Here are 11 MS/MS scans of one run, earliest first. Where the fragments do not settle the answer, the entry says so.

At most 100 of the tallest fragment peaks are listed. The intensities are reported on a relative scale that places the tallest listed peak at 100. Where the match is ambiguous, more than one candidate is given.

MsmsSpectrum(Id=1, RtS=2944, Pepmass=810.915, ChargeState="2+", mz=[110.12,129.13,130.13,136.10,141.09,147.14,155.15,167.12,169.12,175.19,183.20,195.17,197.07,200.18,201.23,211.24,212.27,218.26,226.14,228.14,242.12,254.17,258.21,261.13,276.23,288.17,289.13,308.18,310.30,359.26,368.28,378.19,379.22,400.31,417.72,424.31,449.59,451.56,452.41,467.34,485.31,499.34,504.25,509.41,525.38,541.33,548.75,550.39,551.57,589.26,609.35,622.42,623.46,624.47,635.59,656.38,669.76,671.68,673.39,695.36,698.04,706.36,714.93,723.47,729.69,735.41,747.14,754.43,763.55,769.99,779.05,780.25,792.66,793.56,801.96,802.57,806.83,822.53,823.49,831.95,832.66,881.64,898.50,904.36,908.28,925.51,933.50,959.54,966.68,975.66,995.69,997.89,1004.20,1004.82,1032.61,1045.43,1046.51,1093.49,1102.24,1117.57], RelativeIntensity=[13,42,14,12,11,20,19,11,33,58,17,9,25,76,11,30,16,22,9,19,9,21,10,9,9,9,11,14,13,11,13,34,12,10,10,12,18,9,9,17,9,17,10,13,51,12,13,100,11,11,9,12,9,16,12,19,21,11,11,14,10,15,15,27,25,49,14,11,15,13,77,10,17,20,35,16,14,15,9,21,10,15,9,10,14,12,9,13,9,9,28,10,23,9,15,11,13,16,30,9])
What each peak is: y1+ (147.14); y2+ (218.26); y3+ (378.19); y4+ (525.38); y5+ (624.47); y6+ (723.47); y7+ (822.53); y8+ (959.54); y10+ (1117.57); y13++ (747.14); b2+ (276.23); b4+ (504.25); b8+ (898.50); y1-H2O+ (129.13); y2-H2O+ (200.18); y10-H2O++ (550.39); b2-H2O+ (258.21); parent-H2O++ (801.96); imm H (110.12); y3+ isotope (379.22); y7+ isotope (823.49)
First choice: KM(+15.99)LDASHVVVFC(+57.02)AK - very high
Matched intensity: 30%
Order taken from the database: L3-D4, A5-S6

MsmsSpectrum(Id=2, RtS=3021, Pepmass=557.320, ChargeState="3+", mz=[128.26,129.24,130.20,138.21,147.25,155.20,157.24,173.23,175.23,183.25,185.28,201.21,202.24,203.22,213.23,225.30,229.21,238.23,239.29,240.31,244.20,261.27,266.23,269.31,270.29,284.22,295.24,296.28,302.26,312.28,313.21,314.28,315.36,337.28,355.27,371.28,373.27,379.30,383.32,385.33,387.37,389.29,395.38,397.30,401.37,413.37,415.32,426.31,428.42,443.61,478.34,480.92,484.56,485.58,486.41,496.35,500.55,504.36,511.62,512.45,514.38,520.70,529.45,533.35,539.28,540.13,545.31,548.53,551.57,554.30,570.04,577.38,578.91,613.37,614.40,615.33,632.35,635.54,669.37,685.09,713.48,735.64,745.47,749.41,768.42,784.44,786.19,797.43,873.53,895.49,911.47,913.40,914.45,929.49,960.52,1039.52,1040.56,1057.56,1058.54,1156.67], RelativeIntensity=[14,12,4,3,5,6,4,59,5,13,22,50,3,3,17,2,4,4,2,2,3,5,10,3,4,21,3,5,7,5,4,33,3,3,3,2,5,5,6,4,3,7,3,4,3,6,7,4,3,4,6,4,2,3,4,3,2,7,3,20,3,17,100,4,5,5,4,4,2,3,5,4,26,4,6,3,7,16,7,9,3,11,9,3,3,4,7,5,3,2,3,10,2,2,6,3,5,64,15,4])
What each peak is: y1+ (147.25); y2+ (261.27); y3+ (389.29); y4+ (504.36); y5+ (632.35); y6+ (745.47); y7+ (873.53); y8+ (960.52); y8++ (480.92); y9+ (1057.56); y9++ (529.45); y10+ (1156.67); y10++ (578.91); y11++ (635.54); y12++ (685.09); y13++ (735.64); b2+ (201.21); b3+ (302.26); b4+ (401.37); b5+ (514.38); b6+ (613.37); b8+ (797.43); y3-H2O+ (371.28); y5-H2O+ (614.40); b2-H2O+ (183.25); b3-H2O+ (284.22); b5-H2O+ (496.35); a2+ (173.23); y9+ isotope (1058.54)
First choice: VTTVLVPSQLQDKNK - very high
Matched intensity: 55%
Order taken from the database: V1-T2

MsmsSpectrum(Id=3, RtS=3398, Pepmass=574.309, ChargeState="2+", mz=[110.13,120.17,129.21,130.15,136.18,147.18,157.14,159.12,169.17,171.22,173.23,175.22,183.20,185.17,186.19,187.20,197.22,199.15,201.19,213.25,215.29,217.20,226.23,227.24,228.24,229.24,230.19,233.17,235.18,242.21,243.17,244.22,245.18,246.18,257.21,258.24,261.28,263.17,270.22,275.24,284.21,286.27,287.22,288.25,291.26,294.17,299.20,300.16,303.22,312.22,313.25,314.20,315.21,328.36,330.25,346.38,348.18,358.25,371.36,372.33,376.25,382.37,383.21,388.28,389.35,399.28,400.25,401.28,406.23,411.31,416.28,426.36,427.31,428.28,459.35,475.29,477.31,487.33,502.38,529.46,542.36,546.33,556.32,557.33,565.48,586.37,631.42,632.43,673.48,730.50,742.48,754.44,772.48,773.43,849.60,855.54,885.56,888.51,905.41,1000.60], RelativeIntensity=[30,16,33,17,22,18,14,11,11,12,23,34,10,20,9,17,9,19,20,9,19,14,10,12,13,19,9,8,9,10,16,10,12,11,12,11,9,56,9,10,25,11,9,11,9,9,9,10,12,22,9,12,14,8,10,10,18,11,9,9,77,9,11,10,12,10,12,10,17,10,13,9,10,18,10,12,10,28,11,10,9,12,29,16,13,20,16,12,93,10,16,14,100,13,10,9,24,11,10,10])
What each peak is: y1+ (175.22); y2+ (303.22); y3+ (416.28); y4+ (487.33); y5+ (586.37); y6+ (673.48); y7+ (772.48); y8+ (885.56); y9+ (1000.60); b2+ (263.17); b3+ (376.25); b4+ (475.29); y1-H2O+ (157.14); y3-NH3+ (399.28); b2-H2O+ (245.18); b3-H2O+ (358.25); a1+ (120.17); a2+ (235.18); a3+ (348.18); parent-H2O++ (565.48); y7+ isotope (773.43)
First choice: M(+15.99)DIVSVALQR - very high
Matched intensity: 37%
Order taken from the database: none

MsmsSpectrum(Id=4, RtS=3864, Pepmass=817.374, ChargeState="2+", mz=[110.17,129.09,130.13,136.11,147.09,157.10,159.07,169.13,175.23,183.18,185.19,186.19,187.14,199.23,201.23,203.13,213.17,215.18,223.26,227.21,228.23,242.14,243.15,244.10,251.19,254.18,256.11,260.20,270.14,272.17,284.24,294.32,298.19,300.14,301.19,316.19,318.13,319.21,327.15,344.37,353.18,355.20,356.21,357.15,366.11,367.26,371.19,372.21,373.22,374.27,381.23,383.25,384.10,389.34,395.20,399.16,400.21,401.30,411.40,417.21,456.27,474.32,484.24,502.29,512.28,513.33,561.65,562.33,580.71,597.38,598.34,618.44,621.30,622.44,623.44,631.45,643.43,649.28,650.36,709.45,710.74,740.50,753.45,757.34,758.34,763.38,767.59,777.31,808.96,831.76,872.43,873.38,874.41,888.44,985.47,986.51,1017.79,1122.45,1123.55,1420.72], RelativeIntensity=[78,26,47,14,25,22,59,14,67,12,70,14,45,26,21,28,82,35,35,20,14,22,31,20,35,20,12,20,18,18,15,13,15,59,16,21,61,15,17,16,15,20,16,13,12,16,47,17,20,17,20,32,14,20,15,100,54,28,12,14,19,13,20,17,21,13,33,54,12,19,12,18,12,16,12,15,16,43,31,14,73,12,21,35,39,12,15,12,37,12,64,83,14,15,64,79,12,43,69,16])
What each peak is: y1+ (147.09); y4+ (502.29); y5+ (649.28); b2+ (187.14); b3+ (300.14); b5+ (484.24); b6+ (597.38); b9+ (985.47); y1-H2O+ (129.09); y6-NH3+ (763.38); b2-H2O+ (169.13); a2+ (159.07); a3+ (272.17); a5+ (456.27)
First choice: EGLPSLEQMM(+15.99)PEEK - moderate; or EGLPSLEQM(+15.99)MPEEK - very low

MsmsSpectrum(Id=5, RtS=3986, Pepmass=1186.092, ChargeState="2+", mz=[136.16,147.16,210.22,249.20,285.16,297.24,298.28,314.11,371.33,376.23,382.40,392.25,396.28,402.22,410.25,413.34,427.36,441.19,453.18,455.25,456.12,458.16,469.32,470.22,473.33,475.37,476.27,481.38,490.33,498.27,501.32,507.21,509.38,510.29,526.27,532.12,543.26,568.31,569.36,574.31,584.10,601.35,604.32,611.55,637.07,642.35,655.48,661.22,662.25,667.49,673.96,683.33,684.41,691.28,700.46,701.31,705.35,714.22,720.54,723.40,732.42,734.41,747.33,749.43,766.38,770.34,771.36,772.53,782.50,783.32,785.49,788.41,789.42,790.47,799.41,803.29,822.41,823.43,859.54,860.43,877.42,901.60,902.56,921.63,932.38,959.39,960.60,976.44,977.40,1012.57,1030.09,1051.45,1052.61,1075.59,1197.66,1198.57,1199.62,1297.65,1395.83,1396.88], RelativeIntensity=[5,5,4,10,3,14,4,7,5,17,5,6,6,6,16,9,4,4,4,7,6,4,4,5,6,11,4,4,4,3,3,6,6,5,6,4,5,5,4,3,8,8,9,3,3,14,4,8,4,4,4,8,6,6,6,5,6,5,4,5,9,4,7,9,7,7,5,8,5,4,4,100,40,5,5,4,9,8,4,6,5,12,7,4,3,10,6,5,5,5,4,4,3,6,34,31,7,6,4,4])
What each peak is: y1+ (147.16); y3+ (376.23); y4+ (475.37); y6+ (691.28); y7+ (788.41); y8+ (901.60); y11+ (1197.66); y13+ (1395.83); b3+ (392.25); b4+ (507.21); b7+ (749.43); b8+ (877.42); b9+ (976.44); b10+ (1075.59); y9-NH3+ (1012.57); b6-NH3+ (661.22); b7-NH3+ (732.42); b8-NH3+ (860.43); b9-NH3+ (959.39); a2+ (249.20); y5+ or b5-NH3+ (604.32); y4+ isotope (476.27); b6-NH3+ isotope (662.25); y7+ isotope (789.42); y8+ isotope (902.56); y11+ isotope (1198.57); y13+ isotope (1396.88)
First choice: YIDDNGAQVVVPAQIPSEVNDK - very high
Matched intensity: 48%
Order taken from the database: Y1-D3, N5-A7, P12-Q14, S17-E18, N20-D21

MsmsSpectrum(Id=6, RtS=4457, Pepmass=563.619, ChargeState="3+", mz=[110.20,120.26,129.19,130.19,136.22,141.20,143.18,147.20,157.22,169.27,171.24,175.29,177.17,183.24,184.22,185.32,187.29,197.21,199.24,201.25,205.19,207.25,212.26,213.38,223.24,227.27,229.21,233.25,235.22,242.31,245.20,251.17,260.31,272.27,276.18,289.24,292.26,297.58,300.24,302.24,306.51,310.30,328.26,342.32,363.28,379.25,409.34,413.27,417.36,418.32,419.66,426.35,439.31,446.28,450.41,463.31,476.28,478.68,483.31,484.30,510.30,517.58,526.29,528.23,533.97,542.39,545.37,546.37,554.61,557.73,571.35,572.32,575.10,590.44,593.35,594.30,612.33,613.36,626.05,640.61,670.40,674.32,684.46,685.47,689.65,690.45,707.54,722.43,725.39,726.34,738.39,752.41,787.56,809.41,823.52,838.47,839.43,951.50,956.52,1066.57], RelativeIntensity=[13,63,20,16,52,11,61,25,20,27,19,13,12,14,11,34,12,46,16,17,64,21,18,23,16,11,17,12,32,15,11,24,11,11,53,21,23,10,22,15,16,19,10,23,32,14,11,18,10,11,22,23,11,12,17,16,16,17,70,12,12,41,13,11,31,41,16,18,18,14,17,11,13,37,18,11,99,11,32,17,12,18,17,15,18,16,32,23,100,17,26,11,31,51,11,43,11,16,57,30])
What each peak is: y1+ (175.29); y3+ (289.24); y5+ (483.31); y6+ (612.33); y7+ (725.39); y7++ (363.28); y8+ (838.47); y9+ (951.50); y9++ (476.28); y10+ (1066.57); y10++ (533.97); y11++ (590.44); y12++ (626.05); y13++ (707.54); b2+ (205.19); b3+ (276.18); b4+ (439.31); b5+ (510.30); b7+ (738.39); y4+ or b8++ (426.35); imm H (110.20); imm Y (136.22); y5+ isotope (484.30); y6+ isotope (613.36); y7+ isotope (726.34); y8+ isotope (839.43)
First choice: M(+15.99)GAYAIDLLLEGHGGR - very high
Matched intensity: 37%
Order taken from the database: M1-G2, G12-H13

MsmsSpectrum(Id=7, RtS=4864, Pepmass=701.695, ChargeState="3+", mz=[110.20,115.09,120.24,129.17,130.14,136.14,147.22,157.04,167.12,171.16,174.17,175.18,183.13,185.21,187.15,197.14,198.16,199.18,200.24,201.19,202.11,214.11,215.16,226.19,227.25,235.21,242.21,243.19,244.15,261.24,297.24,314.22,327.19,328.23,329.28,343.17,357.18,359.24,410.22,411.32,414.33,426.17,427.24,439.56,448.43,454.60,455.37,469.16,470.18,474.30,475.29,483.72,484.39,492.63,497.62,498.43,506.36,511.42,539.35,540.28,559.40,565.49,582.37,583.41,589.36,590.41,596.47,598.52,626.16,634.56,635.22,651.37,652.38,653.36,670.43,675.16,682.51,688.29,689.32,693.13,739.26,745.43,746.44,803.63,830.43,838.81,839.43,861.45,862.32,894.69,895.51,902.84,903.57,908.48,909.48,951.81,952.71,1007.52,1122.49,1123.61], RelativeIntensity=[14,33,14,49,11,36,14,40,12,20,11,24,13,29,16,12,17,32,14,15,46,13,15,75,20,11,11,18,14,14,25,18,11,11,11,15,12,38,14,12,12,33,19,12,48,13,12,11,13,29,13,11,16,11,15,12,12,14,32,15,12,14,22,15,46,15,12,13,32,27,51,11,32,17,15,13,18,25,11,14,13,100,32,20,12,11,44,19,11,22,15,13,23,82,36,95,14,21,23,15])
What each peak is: y1+ (175.18); y3+ (359.24); y4+ (474.30); y5+ (589.36); y6+ (688.29); y7+ (745.43); y8+ (908.48); y9+ (1007.52); y10+ (1122.49); y11++ (626.16); y12++ (682.51); y14++ (803.63); y15++ (839.43); y17++ (951.81); b2+ (202.11); b11++ (598.52); y1-H2O+ (157.04); y6-H2O+ (670.43); b4-NH3+ (410.22); imm Y (136.14); y5+ isotope (590.41); y6+ isotope (689.32); y7+ isotope (746.44); y8+ isotope (909.48); y10+ isotope (1123.61)
First choice: SNPQAELIKDVYGVDDALR - very high
Matched intensity: 39%
Order taken from the database: S1-N2, P3-Q4, E6-L7, A17-L18

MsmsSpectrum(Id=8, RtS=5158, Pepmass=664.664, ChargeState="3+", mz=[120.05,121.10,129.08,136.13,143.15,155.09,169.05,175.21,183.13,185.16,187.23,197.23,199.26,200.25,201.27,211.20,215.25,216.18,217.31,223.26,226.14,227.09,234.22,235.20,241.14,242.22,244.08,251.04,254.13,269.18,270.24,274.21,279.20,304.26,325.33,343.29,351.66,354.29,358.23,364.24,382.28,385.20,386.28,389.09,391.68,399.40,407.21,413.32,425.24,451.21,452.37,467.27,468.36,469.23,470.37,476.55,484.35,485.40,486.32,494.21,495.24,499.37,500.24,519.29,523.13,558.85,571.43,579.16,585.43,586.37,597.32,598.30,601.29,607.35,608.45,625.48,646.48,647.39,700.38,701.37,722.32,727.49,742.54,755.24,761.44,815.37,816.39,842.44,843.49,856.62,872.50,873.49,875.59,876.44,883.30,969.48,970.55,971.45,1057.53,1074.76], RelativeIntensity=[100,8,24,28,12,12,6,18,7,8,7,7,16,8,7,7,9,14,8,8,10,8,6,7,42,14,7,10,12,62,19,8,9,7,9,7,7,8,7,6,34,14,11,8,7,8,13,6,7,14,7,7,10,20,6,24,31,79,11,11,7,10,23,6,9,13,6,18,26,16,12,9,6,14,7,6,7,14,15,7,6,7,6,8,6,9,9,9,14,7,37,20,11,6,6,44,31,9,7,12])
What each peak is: y1+ (175.21); y3+ (385.20); y4+ (484.35); y5+ (585.43); b14++ (755.24); y2-H2O+ (254.13)
First choice: LQAIMDMDVGAMMTVIPR - high
Matched intensity: 8%
Order taken from the database: L1-M13, I16-P17

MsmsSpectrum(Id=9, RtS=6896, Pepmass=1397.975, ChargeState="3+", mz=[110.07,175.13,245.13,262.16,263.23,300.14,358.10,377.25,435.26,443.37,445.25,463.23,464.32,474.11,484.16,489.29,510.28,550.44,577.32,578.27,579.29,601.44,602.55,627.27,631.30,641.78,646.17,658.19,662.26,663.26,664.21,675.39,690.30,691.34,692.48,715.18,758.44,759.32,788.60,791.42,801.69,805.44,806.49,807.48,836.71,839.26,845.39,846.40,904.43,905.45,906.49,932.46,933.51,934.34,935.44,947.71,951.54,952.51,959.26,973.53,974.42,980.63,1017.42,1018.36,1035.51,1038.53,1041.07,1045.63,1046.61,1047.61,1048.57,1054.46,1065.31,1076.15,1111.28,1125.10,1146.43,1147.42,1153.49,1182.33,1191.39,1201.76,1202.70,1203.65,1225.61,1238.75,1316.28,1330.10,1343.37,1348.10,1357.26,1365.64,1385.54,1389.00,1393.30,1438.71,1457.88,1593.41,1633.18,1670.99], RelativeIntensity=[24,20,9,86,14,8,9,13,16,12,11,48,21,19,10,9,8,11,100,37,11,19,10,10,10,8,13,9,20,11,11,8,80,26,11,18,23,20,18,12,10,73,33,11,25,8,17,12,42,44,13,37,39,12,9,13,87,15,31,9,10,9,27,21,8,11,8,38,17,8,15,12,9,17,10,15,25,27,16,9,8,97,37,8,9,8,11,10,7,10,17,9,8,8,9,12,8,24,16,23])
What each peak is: y10+ (1153.49); y10++ (577.32); y16++ (951.54); y21++ (1191.39); y23++ (1365.64); b24++ (1389.00); y11-H2O++ (641.78); b35-H2O+++ (1343.37); b9+ or y18++ (1048.57); b10-NH3+ or b20++ (1146.43); imm H (110.07)
First choice: (-17.03)-QLTELVSYMDALDWYNGNHGKSRDDFGDMYEGLLQK - low

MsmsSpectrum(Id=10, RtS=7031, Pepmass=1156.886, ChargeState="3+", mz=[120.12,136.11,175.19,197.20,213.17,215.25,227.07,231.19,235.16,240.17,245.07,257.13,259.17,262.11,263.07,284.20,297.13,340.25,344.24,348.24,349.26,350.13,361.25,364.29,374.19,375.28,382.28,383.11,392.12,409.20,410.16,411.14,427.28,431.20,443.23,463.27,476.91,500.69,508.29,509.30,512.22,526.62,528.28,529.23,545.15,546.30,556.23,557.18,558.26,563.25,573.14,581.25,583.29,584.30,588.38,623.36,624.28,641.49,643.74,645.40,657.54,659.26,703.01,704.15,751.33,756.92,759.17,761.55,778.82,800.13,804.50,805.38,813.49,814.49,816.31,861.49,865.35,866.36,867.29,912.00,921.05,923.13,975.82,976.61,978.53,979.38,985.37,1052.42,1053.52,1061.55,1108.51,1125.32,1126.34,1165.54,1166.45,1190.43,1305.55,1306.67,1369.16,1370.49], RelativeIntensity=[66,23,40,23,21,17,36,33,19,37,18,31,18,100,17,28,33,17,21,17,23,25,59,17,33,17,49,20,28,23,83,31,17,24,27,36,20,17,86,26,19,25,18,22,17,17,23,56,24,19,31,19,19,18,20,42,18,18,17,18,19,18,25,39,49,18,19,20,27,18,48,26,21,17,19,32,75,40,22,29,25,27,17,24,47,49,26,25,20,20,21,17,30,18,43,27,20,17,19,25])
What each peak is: y1+ (175.19); y2+ (262.11); y3+ (361.25); y4+ (508.29); y5+ (623.36); y6+ (751.33); y7+ (865.35); y8+ (978.53); y9++ (563.25); b2+ (257.13); b4+ (427.28); y3-NH3+ (344.24); b3-NH3+ (297.13); b4-H2O+ (409.20); b10-H2O+ (1165.54); b14-H2O++ (813.49); a5+ (546.30); imm F (120.12); y4+ isotope (509.30); y5+ isotope (624.28); y7+ isotope (866.36)
First choice: QQGLFFPHDLPEFSLTEIDEM(+15.99)LNQDFVSR - very high
Matched intensity: 30%
Order taken from the database: G3-L4, F5-E20

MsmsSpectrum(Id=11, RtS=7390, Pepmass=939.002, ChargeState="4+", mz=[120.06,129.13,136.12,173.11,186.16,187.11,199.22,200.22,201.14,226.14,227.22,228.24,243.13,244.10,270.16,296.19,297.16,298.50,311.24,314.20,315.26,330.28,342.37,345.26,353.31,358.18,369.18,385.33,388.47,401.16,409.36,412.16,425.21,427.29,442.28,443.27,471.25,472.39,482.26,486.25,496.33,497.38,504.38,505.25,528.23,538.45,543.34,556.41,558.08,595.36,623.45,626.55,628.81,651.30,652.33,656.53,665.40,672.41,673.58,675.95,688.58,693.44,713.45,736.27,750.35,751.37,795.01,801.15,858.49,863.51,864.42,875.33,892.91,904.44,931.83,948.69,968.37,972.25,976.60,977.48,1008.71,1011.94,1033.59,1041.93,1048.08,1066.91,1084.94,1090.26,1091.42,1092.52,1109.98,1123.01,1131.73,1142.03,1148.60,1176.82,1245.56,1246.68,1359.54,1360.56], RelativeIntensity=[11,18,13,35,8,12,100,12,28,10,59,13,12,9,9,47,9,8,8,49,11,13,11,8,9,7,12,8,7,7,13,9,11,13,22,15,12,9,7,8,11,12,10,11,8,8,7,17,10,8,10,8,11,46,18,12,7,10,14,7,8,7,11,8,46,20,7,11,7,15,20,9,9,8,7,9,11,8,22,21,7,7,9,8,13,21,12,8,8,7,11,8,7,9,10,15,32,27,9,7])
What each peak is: y4+ (504.38); y5+ (651.30); y6+ (750.35); y7+ (863.51); y8+ (976.60); y10+ (1148.60); y11+ (1245.56); y11++ (623.45); y14++ (801.15); y15++ (858.49); y30+++ (1066.91); b2+ (227.22); b3+ (314.20); b4+ (427.29); b5+ (556.41); y4-H2O+ (486.25); b3-H2O+ (296.19); b6-H2O+ (595.36); a2+ (199.22); imm F (120.06); y5+ isotope (652.33); y6+ isotope (751.37); y11+ isotope (1246.68)
First choice: LLSLEGPTGALTHGTFTDLLDKLNPGDLLVFNNTR - high
Matched intensity: 43%
Order taken from the database: G6-L20, K22-N24, G26-D27, N32-R35

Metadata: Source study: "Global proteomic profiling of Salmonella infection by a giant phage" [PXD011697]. The biological source of the sample is Salmonella phage SPN3US. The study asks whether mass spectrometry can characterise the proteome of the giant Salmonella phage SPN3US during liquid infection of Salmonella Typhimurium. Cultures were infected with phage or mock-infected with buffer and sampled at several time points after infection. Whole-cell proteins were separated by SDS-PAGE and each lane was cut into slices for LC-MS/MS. Experimental condition: material: cells; medium: M9CA medium with glucose. Protein cleavage by trypsin. The experiment used Orbitrap Fusion Lumos as its mass spectrometer. Fragments were measured at unit resolution, so match them within 0.5 m/z.